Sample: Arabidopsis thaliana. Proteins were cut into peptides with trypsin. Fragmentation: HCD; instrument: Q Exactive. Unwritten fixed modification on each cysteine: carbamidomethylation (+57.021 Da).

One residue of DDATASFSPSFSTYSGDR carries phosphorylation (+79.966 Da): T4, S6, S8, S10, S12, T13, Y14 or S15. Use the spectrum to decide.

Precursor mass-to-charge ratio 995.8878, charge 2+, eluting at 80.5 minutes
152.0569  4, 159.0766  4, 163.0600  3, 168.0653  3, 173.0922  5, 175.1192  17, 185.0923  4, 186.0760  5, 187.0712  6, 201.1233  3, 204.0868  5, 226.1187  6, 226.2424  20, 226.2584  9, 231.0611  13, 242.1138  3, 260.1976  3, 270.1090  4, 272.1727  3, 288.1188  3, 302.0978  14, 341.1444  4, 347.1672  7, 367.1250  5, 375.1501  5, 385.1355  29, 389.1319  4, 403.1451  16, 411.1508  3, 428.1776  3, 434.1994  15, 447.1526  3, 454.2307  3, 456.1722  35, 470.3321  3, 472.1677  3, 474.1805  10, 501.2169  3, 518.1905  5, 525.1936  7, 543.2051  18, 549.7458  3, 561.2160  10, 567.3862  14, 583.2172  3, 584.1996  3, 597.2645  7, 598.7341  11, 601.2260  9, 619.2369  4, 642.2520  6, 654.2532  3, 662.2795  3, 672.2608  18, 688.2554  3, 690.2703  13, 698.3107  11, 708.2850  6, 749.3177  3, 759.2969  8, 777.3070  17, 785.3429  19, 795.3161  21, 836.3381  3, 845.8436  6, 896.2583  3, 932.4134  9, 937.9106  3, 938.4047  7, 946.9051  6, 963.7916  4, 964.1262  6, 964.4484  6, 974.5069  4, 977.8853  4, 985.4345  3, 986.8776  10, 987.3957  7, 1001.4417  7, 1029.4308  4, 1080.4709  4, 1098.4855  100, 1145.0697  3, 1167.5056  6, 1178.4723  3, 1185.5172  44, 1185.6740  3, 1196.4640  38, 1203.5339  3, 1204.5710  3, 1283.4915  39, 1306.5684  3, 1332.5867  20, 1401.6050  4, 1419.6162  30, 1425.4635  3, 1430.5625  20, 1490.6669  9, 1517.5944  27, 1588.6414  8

S10, not S8, is consistent with y10 2+ at 598.7341, b8 at 795.3161 and y10 at 1196.4640. S10, not S12, is consistent with y7 at 785.3429 and y8 at 932.4134. When tested against y6 at 698.3107, y7 at 785.3429 and y8 at 932.4134, the placement at S10 holds and the placement at T13 does not. Position of the modification: S10. Written out: DDATASFSPS(ph)FSTYSGDR.

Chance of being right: 0.99
Fragment annotation:
AS internal 159.0766
AT internal 173.0922
y1 175.1192
SP internal 185.0923
DA internal 187.0712
b2 231.0611
DAT-H2O internal 270.1090
DAT internal 288.1188
b3 302.0978
y3 347.1672
a4 375.1501
b4-H2O 385.1355
b4 403.1451
y4 434.1994
b5-H2O 456.1722
b5 474.1805
y9-H3PO4 2+ 501.2169
b6-H2O 543.2051
y10-H3PO4 2+ 549.7458
b6 561.2160
y5 597.2645
y10 2+ 598.7341
y11 2+ 642.2520
b7-H2O 690.2703
y6 698.3107
b7 708.2850
y13 2+ 759.2969
b8-H2O 777.3070
y7 785.3429
b8 795.3161
y15-H2O 2+ 836.3381
y8 932.4134
precursor-H3PO4 2+ 946.9051
precursor-H2O 2+ 986.8776
y9-H3PO4 1001.4417
y10-H3PO4 1098.4855
y11-H3PO4 1185.5172
y10 1196.4640
y11 1283.4915
y12-H3PO4 1332.5867
y13-H3PO4 1419.6162
y12 1430.5625
y14-H3PO4 1490.6669
y13 1517.5944
y14 1588.6414